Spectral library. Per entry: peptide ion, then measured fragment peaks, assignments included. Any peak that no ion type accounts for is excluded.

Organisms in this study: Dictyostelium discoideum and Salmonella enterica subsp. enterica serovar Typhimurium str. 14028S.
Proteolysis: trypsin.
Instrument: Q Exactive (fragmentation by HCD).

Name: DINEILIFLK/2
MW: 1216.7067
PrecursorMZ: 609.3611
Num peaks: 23
120.081 3 imm. F
129.102 5 y(1)-H2O
130.086 3 y(1)-NH3
147.112 15 y(1)
201.123 100 a(2)
216.097 3 NE-CO internal
226.083 4 NE-H2O internal
227.175 4 IL internal
229.118 17 b(2)
244.092 11 NE internal
260.196 6 y(2)
343.160 3 b(3)
357.176 12 INE internal
374.242 6 LIF internal
407.266 22 y(3)
470.259 6 INEI internal
472.200 5 b(4)
487.324 3 ILIF internal
520.346 21 y(4)
633.431 21 y(5)
746.515 16 y(6)
875.546 8 y(7)
989.593 17 y(8)
Chance of being right: 0.99